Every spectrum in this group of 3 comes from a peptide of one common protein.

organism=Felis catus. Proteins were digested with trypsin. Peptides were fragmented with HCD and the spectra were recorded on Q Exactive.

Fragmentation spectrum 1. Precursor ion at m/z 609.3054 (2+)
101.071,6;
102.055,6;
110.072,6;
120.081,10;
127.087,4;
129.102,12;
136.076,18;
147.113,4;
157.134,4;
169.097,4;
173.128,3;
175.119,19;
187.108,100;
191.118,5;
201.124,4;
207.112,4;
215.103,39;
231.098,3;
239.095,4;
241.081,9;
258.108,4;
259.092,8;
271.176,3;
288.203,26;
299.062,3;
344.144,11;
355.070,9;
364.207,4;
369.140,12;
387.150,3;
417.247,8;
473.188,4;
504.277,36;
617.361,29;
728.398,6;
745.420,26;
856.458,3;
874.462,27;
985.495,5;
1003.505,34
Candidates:
1. DVEEQLSEIR 99%
Identified fragments: 175.119 = y1 +R; 288.203 = y2 +I; 417.247 = y3 +E; 504.277 = y4 +S; 617.361 = y5 +L; 745.420 = y6 +Q; 874.462 = y7 +E; 1003.505 = y8 +E; 215.103 = b2 +DV; 344.144 = b3 +E; 473.188 = b4 +E; 271.176 = y2-17; 728.398 = y6-17; 364.207 = y6-18^2+; 856.458 = y7-18; 985.495 = y8-18; 187.108 = a2; 173.128 = internal LS-28; 201.124 = internal LS; 231.098 = internal EE-28; 241.081 = internal EE-18; 258.108 = internal EQ; 259.092 = internal EE; 369.140 = internal EEQ-18; 387.150 = internal EEQ; 101.071 = imm. Q; 102.055 = imm. E

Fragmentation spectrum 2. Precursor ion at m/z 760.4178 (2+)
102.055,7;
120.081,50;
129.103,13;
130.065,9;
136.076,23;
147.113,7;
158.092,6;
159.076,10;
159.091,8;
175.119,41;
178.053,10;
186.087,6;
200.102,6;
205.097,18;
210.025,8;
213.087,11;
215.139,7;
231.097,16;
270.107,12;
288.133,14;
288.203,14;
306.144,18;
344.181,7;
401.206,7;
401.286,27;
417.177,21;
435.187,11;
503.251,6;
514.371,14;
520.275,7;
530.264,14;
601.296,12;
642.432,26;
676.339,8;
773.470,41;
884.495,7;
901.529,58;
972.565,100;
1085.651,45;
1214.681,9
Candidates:
1. FGTELAQMQILIR 99%
Identified fragments: 175.119 = y1 +R; 288.203 = y2 +I; 401.286 = y3 +L; 514.371 = y4 +I; 642.432 = y5 +Q; 773.470 = y6 +M; 901.529 = y7 +Q; 972.565 = y8 +A; 1085.651 = y9 +L; 1214.681 = y10 +E; 205.097 = b2 +FG; 306.144 = b3 +T; 435.187 = b4 +E; 158.092 = y1-17; 884.495 = y7-17; 288.133 = b3-18; 417.177 = b4-18; 530.264 = b5-18; 601.296 = b6-18; 159.076 = internal GT; 200.102 = internal AQ; 213.087 = internal TE-18; 231.097 = internal TE; 344.181 = internal TEL; 401.206 = internal GTEL; 102.055 = imm. E; 120.081 = imm. F

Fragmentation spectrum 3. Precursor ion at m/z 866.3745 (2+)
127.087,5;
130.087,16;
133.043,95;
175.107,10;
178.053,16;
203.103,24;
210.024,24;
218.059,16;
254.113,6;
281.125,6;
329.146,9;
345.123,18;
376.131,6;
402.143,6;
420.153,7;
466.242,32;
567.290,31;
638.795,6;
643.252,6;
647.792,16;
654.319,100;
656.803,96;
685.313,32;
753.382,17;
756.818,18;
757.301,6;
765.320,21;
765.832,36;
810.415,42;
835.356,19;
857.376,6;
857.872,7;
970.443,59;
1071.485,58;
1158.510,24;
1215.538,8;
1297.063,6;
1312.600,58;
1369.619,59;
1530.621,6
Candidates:
1. TTC(+57.02)GPGSTC(+57.02)GVSTGSRF 99%
Identified fragments: 466.242 = y4; 567.290 = y5 +T; 654.319 = y6 +S; 753.382 = y7 +V; 810.415 = y8 +G; 970.443 = y9 +C(+57.02); 1071.485 = y10 +T; 1158.510 = y11 +S; 1215.538 = y12 +G; 1312.600 = y13 +P; 656.803 = y13^2+; 1369.619 = y14 +G; 685.313 = y14^2+; 765.320 = y15^2+ +C(+57.02); 203.103 = b2 +TT; 420.153 = b4 +C(+57.02)G; 647.792 = y13-18^2+; 756.818 = y15-17^2+; 345.123 = b3-18; 402.143 = b4-18; 643.252 = b7-18; 175.107 = a2; 857.376 = precursor-18^2+; 857.872 = precursor-17^2+; 218.059 = internal C(+57.02)G; 133.043 = imm. C(cam)

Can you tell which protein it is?
IF rod domain-containing protein (KRT38, A0ABI7Z295).

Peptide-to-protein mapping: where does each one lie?
FGTELAQMQILIR (355-367), DVEEQLSEIR (368-377), TTCGPGSTCGVSTGSRF (441-457).

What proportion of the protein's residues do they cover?
40 of 457 residues (9%).